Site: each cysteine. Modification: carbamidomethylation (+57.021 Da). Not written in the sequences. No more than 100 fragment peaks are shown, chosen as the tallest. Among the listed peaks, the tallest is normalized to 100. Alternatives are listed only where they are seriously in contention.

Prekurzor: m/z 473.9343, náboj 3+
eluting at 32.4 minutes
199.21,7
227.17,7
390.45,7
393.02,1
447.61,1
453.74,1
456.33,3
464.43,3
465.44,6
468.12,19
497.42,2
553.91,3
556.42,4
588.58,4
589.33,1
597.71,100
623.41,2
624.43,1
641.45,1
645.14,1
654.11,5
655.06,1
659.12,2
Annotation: 390.45: y6 2+ | 497.42: y8 2+ +VD | 553.91: y9 2+ +L | 597.71: y10 2+ +S | 654.11: y11 2+ +L | 227.17: b2 +LL | 199.21: a2 | 468.12: p-H2O 3+
Candidates: {"LLSLVDTKEVM[Oxidation]R": "99%"}
Molecular formula: C61H110N16O20S; Calculated monoisotopic mass: 1418.7803 Da; Share of listed intensity explained: 82%; Bond coverage: 5 of 11; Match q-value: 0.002

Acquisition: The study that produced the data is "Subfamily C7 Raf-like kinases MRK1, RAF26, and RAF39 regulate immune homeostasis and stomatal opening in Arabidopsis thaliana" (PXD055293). Sample source (organism): Arabidopsis thaliana. The sample: extract: anti-GFP immunoprecipitation. Proteins were proteolysed with trypsin. MS used: Orbitrap Fusion. Fragments were measured at unit resolution, so match them within 0.5 m/z.